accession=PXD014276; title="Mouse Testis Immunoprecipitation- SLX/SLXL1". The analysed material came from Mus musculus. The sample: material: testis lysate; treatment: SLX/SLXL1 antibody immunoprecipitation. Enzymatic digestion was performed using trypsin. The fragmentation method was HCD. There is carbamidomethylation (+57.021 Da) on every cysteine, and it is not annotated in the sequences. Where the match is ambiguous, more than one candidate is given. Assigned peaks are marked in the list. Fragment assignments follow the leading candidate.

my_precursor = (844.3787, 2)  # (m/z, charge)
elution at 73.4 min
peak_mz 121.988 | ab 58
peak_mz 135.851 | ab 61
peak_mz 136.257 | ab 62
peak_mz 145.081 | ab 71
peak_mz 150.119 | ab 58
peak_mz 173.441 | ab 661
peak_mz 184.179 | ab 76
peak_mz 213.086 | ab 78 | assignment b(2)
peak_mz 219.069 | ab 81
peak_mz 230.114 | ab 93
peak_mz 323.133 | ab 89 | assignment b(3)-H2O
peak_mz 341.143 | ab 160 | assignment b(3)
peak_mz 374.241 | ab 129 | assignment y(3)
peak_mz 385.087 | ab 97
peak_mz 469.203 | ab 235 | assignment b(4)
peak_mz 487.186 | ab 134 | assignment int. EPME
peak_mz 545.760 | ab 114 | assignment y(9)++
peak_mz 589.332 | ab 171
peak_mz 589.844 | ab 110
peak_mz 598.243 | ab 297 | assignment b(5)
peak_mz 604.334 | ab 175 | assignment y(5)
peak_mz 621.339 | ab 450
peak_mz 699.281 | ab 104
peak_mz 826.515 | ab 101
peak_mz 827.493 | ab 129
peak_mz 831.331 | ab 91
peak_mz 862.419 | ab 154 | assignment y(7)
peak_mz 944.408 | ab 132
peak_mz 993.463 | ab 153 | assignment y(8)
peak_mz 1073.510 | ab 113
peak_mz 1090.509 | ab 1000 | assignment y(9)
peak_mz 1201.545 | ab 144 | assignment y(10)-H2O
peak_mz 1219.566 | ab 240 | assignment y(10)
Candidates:
  DPQQEPMEETENLK (prob. 99%)
Modifications: none
Molecular formula: C69H110N18O29S
Theoretical neutral mass: 1686.7407 Da
Source protein: Pericentriolar material 1 protein (Pcm1, Q9R0L6)
Neutral mass: 1686.743 Da